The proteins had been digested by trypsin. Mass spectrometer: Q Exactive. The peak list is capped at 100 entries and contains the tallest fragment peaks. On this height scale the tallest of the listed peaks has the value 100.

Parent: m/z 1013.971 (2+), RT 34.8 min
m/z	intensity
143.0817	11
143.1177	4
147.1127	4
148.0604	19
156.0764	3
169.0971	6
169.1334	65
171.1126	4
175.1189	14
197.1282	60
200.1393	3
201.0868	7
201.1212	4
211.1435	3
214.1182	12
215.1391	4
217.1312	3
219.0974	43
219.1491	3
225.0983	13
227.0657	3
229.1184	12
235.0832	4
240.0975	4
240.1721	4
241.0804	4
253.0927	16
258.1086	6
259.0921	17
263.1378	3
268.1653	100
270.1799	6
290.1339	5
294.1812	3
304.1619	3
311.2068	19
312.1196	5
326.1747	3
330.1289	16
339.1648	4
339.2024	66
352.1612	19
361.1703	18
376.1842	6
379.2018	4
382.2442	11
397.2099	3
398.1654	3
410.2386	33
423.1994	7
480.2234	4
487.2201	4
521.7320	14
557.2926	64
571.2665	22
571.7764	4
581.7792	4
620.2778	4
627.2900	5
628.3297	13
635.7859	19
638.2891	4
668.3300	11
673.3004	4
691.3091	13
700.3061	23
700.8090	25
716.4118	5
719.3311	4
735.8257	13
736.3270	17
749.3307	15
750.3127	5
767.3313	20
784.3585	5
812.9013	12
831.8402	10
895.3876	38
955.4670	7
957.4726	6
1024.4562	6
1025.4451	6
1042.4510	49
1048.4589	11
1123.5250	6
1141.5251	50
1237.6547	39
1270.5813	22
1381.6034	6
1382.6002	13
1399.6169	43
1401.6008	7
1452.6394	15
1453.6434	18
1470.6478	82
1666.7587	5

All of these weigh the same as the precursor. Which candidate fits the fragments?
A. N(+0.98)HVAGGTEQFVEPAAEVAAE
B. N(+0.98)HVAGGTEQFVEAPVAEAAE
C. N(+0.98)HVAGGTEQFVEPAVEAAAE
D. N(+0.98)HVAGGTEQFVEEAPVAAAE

N(+0.98)HVAGGTEQFVEEAPVAAAE (D). Matched ions (b and y): 16 for A, 16 for B, 18 for C and 25 for D.

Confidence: high
Interpreted peaks: 148.0604 y1 | 219.0974 y2 | 290.1339 y3 | 361.1703 y4 | 557.2926 y6 | 628.3297 y7 | 253.0927 b2 | 352.1612 b3 | 423.1994 b4 | 480.2234 b5 | 638.2891 b7 | 767.3313 b8 | 895.3876 b9 | 1042.4510 b10 | 521.7320 b10 2+ | 1141.5251 b11 | 571.2665 b11 2+ | 1270.5813 b12 | 635.7859 b12 2+ | 1399.6169 b13 | 700.3061 b13 2+ | 1470.6478 b14 | 735.8257 b14 2+ | 784.3585 b15 2+ | 1666.7587 b16 | 201.0868 y2-H2O | 235.0832 b2-H2O | 620.2778 b7-H2O | 1024.4562 b10-H2O | 1123.5250 b11-H2O | 1381.6034 b13-H2O | 691.3091 b13-H2O 2+ | 1452.6394 b14-H2O | 225.0983 a2 | 143.0817 int. AA | 143.1177 int. VA-CO | 169.0971 int. AP | 169.1334 int. PV-CO | 171.1126 int. VA | 197.1282 int. PV | 201.1212 int. VE-CO | 214.1182 int. AAA | 229.1184 int. VE | 240.0975 int. EQ-H2O | 241.0804 int. EE-H2O | 258.1086 int. EQ | 259.0921 int. EE | 268.1653 int. APV | 312.1196 int. EEA-H2O | 330.1289 int. EEA | 339.2024 int. APVA | 376.1842 int. FVE | 397.2099 int. EAPV | 410.2386 int. PVAAA | 700.8090 b13 2+ 13C | 736.3270 b14 2+ 13C | 1453.6434 b14-H2O 13C